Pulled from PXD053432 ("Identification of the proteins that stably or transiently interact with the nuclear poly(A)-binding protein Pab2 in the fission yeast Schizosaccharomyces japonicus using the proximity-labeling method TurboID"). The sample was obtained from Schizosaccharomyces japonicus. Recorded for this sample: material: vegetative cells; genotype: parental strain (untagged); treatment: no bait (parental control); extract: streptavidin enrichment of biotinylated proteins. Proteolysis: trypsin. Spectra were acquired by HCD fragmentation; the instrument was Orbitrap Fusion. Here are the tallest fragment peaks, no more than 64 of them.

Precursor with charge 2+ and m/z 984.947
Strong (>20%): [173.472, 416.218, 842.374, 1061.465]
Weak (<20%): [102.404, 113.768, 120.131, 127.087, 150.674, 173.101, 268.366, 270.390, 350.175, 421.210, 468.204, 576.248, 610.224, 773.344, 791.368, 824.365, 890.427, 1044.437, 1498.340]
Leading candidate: SYVAVDSSVPEGTTC(cam)PVSN (0.90)
Chemical formula: C82H129N21O33S; Theoretical neutral mass: 1967.8782 Da; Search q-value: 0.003; Protein match: Reticulon-like protein (rtn1, B6JZ25); Measured neutral mass: 1967.879 Da; Stretches of unproven order: S1-V3, V5-V9, P10-T14, P16-N19
Interpreted peaks: b(3) (350.175); y(4) (416.218); b(4) (421.210); y(5) (576.248); b(8)-H2O (791.368); b(9)-H2O (890.427); y(10)-NH3 (1044.437); y(10) (1061.465)